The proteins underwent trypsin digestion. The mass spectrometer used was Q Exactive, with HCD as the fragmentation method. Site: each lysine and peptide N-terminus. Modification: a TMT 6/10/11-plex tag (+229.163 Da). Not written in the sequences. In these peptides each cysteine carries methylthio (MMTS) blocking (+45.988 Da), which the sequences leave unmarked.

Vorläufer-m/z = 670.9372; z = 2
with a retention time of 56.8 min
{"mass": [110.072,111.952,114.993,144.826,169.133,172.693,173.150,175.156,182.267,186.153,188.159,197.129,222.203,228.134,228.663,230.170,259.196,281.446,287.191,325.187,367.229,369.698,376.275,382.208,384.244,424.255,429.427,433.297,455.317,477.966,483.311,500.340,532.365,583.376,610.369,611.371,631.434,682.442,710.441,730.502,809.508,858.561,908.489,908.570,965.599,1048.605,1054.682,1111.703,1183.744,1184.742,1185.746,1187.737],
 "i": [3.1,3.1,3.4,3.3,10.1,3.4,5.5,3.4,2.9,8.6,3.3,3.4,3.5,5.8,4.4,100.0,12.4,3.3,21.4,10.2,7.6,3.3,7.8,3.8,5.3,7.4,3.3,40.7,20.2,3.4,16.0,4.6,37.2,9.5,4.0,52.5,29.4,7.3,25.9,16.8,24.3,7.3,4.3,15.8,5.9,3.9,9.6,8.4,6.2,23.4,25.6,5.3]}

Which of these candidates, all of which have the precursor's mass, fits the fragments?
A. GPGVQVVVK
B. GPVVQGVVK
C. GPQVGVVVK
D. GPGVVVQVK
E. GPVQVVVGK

E, sequence GPVQVVVGK.

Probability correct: 99%
Peak annotations:
230.17 tag ion
611.37 b4
433.30 y2
532.37 y3
631.43 y4
710.44 b5
809.51 b6
287.19 b1
455.32 a3
730.50 y5
483.31 b3
908.57 b7
259.20 a1
325.19 int PVQ
169.13 int PV-CO
1054.68 y8
583.38 a4
376.28 y1
424.26 int PVQV
682.44 a5
858.56 y6
965.60 b8
228.13 int VQ
384.24 b2
197.13 int PV